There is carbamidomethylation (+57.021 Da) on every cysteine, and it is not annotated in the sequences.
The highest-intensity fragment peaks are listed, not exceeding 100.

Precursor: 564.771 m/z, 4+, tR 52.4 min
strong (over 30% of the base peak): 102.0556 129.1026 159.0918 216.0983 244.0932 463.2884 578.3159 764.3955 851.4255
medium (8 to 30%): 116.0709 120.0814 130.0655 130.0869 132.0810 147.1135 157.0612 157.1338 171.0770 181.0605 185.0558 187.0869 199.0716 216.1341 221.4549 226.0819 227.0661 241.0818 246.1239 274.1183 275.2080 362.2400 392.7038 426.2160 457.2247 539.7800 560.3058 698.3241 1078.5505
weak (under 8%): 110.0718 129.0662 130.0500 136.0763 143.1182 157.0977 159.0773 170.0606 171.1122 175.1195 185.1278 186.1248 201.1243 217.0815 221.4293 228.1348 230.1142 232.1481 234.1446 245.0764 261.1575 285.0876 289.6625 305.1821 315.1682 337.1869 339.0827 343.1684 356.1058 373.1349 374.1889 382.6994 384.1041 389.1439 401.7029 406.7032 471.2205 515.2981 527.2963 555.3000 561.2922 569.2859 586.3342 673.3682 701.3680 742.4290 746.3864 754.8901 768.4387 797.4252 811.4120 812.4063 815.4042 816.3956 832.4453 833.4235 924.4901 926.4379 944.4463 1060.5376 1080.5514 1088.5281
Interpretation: N[+0.9840]QQDDGKMFIGGLSWDTSKK
How sure: likely
Competing matches: NQ[+0.9840]QDDGKMFIGGLSWDTSKK, unlikely
Source protein: Heterogeneous nuclear ribonucleoprotein D-like (HNRNPDL, O14979) | Organism: Homo sapiens
Annotated peaks, taking the likeliest candidate: y1 147.1135, y2 275.2080, y3 362.2400, y4 463.2884, y4(2+) 232.1481, y5 578.3159, y5(2+) 289.6625, y6 764.3955, y6(2+) 382.6994, y7 851.4255, y7(2+) 426.2160, y10 1078.5505, y10(2+) 539.7800, b2 244.0932, y1-H2O 129.1026, y1-NH3 130.0869, y5-H2O 560.3058, y5-NH3 561.2922, y6-H2O 746.3864, y6-NH3(2+) 374.1889, y7-H2O 833.4235, y10-H2O 1060.5376, b2-H2O 226.0819, b2-NH3 227.0661, a2 216.0983, int(IG-CO) 143.1182, int(IG) 171.1122, int(GK) 186.1248, int(DT-H2O) 199.0716, int(LS) 201.1243, int(SK) 216.1341, int(DT) 217.0815, int(IGG) 228.1348, int(SW-CO) 246.1239, int(SW) 274.1183, int(GGLS) 315.1682, int(SWD) 389.1439, F immonium 120.0814, W immonium 159.0918

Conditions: This one is from Homo sapiens. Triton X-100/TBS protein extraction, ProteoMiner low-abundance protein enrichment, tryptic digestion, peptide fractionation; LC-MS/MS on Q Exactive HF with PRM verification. Conditions of this sample: material: colon tissue; method: LC-MS/MS, Q Exactive HF. The digestion used trypsin. Fragmentation: HCD.